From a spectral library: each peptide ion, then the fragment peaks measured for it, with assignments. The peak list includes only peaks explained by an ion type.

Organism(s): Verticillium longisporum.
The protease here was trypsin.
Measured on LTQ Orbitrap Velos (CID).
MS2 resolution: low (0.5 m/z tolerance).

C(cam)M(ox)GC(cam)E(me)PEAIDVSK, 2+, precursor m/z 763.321
234.21 5 <y2>
308.12 5 <b2>
333.19 8 <y3>
365.22 4 <b3>
448.35 33 <y4>
497.21 3 <a4>
525.18 9 <b4>
561.59 11 <y5>
632.38 17 <y6>
640.11 3 <a5>
650.22 7 <b5-H2O>
651.32 3 <b5-H2O isotope>
668.17 41 <b5>
683.36 3 <y12++>
744.31 10 <y7-NH3>
747.12 6 <b6-H2O>
754.52 75 <precursor-H2O++>
858.41 100 <y8>
859.44 5 <y8 isotope>
894.35 9 <b7>
947.37 3 <b8-H2O>
965.27 6 <b8>
1001.56 27 <y9>
1060.32 9 <b9-H2O>
1061.32 4 <b9-H2O isotope>
1078.47 42 <b9>
1193.41 17 <b10>
1218.53 49 <y11>
1274.42 5 <b11-H2O>
1292.42 20 <b11>
1379.58 7 <b12>
Confidence: 0.90

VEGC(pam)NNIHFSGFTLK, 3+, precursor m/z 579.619
201.18 3 <a2>
229.04 5 <b2>
639.54 3 <y11++>
652.34 1 <y6>
726.56 4 <y12++>
755.15 100 <y13++>
799.39 2 <y7>
810.44 3 <y14-H2O++>
819.65 14 <y14++>
Confidence: 0.90